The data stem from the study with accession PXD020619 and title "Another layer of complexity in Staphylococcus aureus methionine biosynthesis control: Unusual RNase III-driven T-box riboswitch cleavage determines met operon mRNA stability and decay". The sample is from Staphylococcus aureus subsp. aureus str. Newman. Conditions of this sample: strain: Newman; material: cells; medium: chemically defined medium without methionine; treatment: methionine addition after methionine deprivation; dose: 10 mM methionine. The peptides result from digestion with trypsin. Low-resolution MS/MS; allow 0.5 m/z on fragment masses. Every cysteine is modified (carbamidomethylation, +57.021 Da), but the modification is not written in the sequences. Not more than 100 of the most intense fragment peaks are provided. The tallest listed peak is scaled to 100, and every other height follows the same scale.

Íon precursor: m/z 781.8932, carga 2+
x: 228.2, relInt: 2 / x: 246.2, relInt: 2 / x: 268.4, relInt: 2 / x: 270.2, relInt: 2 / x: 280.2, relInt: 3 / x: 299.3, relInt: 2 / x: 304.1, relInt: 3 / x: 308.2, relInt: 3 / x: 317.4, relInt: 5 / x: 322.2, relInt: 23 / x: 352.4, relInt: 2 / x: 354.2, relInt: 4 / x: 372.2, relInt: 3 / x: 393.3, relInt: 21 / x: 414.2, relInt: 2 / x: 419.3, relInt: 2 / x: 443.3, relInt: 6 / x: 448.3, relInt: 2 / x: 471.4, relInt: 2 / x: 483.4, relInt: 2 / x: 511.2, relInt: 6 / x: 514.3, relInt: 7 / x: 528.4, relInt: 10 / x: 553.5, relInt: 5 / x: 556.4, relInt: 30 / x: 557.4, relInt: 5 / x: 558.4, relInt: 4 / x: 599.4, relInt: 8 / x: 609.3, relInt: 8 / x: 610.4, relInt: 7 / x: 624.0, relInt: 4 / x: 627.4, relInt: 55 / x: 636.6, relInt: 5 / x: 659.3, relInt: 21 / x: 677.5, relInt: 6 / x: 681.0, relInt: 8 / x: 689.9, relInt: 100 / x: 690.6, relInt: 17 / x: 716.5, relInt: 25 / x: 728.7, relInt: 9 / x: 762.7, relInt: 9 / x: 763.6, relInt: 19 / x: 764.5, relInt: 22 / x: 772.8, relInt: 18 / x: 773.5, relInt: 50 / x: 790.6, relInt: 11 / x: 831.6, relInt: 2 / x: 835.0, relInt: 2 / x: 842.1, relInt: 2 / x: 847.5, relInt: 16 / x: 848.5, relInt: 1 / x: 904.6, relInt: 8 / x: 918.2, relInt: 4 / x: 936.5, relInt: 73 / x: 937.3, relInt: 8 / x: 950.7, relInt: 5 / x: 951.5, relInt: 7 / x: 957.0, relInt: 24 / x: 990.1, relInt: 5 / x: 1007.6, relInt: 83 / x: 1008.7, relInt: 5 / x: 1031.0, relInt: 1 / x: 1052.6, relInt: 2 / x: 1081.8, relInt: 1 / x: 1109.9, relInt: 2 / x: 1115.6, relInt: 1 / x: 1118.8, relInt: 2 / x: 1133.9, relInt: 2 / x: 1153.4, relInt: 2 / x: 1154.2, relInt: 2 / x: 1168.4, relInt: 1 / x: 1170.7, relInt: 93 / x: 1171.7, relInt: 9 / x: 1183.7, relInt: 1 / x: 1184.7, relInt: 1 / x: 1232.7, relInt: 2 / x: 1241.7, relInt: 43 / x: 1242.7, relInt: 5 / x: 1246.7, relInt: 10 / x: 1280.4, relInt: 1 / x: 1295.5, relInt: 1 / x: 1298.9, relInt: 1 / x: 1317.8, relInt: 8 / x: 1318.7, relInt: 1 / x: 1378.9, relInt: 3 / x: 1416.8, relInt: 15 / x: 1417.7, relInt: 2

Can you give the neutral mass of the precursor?
1561.772 Da; that is (m/z − 1.00728) times 2.

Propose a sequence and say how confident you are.
IAHAYAYGGPNMAVK
Match confidence: 0.99

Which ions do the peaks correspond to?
{"y13^2+": 689.9, "y11": 1170.7, "y10": 1007.6, "y9": 936.5, "b6": 627.4, "y8": 773.5, "y12": 1241.7, "b5": 556.4, "y7": 716.5, "b3": 322.2, "y6 or b13^2+": 659.3, "b4": 393.3, "precursor-H2O^2+": 772.8, "b8": 847.5, "b14": 1416.8, "b7": 790.6, "b12": 1246.7, "a5": 528.4, "y11 isotope": 1171.7, "a6": 599.4, "b9": 904.6, "b6-H2O": 609.3, "b13": 1317.8, "y10 isotope": 1008.7, "y3": 317.4, "b5 isotope": 557.4, "y12 isotope": 1242.7, "b3-H2O": 304.1, "y2": 246.2, "y4": 448.3, "b14 isotope": 1417.7, "b8 isotope": 848.5, "b11": 1115.6, "b13 isotope": 1318.7}